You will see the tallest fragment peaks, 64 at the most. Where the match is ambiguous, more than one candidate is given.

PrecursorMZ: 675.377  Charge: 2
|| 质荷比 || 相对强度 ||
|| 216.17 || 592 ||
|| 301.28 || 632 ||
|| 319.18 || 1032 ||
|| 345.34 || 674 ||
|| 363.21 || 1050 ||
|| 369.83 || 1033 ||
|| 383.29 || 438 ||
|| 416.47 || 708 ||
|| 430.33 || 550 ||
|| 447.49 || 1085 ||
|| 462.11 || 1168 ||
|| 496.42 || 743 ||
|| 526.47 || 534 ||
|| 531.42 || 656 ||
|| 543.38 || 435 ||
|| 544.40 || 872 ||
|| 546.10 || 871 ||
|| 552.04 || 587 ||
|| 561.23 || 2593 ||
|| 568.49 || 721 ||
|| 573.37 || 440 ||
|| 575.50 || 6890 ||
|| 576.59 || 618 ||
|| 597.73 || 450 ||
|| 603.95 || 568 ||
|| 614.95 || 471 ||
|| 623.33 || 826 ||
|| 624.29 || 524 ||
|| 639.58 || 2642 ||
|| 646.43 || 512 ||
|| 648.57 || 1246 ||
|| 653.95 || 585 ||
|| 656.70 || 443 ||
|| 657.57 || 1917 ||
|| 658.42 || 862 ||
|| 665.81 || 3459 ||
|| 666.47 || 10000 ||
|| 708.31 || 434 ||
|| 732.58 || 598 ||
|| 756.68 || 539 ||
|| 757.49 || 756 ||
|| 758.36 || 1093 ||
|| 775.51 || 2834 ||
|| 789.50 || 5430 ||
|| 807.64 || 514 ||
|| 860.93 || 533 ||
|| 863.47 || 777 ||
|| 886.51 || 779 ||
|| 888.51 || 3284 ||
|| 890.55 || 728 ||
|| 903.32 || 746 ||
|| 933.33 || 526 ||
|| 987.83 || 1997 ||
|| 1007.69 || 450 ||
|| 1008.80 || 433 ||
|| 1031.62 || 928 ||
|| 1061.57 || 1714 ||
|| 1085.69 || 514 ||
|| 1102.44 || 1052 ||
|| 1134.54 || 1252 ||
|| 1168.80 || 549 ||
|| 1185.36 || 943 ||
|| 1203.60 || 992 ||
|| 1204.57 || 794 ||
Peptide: TNFVVLTGAQATK
Reliability: 0.99
Chemical formula: C60H100N16O19; Calculated mass: 1348.7351 Da; Cleavages seen: 9 of 12; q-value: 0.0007; Protein: GMC oxidoreductase (M408DRAFT_290573, A0A0C3AT13); Position in protein: 263-275; Protein's organism: Serendipita vermifera; Observed mass: 1348.739 Da; Order not fixed by the main ion series: T1-N2, L6-T7, G8-A9
Labelled peaks:
b2: 216.17
y3-H2O: 301.28
y3: 319.18
b3-H2O: 345.34
b3: 363.21
y4-NH3: 430.33
y4: 447.49
b4: 462.11
b5-H2O: 543.38
b5-NH3: 544.40
b5: 561.23
y6: 575.50
y6 iso1: 576.59
a6: 646.43
prec-H2O++: 666.47
b7-H2O: 757.49
b7-NH3: 758.36
b7: 775.51
y8: 789.50
b9-NH3: 886.51
y9: 888.51
b9: 903.32
y10: 987.83
b10: 1031.62
b11-NH3: 1085.69
b11: 1102.44
y11: 1134.54
b12: 1203.60
b12 iso1: 1204.57

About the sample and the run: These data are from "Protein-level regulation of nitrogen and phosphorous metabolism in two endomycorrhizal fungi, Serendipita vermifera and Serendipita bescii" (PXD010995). The sample is from Serendipita vermifera MAFF 305830. The sample: method: 2D LC-MS/MS, LTQ Orbitrap. Protein cleavage by trypsin. Fragments were measured at unit resolution, so match them within 0.5 m/z.